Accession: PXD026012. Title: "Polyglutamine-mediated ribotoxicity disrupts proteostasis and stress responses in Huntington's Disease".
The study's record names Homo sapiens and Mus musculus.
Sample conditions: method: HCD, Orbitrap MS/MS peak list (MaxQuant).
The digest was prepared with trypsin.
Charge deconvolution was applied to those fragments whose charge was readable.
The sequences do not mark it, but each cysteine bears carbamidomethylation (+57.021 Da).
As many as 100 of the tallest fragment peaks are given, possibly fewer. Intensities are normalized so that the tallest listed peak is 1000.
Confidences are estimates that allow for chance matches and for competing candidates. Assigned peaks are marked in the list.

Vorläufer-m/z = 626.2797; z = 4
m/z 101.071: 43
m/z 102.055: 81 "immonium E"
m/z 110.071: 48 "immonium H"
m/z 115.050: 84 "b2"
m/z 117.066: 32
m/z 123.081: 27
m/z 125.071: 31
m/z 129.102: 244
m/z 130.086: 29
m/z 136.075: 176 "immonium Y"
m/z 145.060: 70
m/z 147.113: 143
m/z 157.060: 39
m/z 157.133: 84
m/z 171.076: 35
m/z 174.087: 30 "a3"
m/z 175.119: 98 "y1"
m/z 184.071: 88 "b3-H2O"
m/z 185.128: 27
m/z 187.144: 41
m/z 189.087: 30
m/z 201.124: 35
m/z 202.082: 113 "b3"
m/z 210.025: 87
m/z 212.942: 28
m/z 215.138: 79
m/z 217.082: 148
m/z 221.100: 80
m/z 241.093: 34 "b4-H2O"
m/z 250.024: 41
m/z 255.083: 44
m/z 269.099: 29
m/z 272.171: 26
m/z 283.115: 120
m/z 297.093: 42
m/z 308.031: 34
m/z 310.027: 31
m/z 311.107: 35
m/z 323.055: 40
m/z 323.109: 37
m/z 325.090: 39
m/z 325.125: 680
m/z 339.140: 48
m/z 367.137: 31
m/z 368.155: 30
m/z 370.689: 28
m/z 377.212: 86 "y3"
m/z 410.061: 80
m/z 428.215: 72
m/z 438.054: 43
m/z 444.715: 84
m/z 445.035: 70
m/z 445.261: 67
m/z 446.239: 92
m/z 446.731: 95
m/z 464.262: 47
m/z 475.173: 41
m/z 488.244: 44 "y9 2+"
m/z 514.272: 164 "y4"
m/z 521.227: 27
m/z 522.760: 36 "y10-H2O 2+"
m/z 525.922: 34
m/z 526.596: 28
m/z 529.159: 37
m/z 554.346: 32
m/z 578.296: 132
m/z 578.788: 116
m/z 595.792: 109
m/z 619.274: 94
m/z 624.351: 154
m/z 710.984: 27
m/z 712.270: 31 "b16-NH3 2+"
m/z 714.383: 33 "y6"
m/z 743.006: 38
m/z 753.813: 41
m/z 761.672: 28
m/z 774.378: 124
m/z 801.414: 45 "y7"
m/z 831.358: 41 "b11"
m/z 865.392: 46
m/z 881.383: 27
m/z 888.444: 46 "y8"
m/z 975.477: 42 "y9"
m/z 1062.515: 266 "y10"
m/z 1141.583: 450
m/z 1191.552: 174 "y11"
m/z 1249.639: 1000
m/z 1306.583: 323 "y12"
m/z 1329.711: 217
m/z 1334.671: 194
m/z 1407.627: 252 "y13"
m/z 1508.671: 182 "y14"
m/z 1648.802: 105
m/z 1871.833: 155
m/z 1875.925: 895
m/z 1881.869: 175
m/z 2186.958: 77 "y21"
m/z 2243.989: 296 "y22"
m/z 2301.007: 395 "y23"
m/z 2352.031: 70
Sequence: GGSGGGSDKAGYTTDESSSSSLHTTR
Chance of being right: 99%
Modifications: none | Molecular formula: C98H156N32O45 | Theoretical neutral mass: 2501.0902 Da | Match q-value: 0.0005 | Source protein: RNA-binding protein FXR2 (Fxr2, Q9WVR4) | Position in protein: 400-425 | Protein's organism: Mus musculus | Measured neutral mass: 2501.090 Da | Stretches of unproven order: G6-G11, S21-L22